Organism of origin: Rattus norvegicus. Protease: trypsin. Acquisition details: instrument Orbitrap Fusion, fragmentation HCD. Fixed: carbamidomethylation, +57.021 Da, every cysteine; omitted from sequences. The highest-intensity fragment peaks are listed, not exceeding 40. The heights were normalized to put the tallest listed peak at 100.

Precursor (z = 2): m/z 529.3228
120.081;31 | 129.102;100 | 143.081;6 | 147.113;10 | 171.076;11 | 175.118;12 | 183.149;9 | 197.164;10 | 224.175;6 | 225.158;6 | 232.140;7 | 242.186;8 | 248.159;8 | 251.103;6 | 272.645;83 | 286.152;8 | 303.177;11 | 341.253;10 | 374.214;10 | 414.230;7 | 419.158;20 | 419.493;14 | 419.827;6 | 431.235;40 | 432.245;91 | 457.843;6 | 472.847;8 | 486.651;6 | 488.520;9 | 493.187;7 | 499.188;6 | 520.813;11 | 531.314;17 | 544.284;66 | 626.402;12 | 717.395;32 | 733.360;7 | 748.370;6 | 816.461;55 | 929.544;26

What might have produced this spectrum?
KLVWVPSTK, probability 99%

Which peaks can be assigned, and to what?
147.11: y1 +K, 248.16: y2 +T, 432.25: y4 +PS, 531.31: y5 +V, 717.40: y6 +W, 816.46: y7 +V, 929.54: y8 +L, 242.19: b2 +KL, 341.25: b3 +V, 626.40: b5 +WV, 129.10: y1-18, 414.23: y4-18, 224.18: b2-18, 225.16: b2-17, 520.81: parent-17^2+

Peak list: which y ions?
y1, y2, y4, y5, y6, y7 and y8.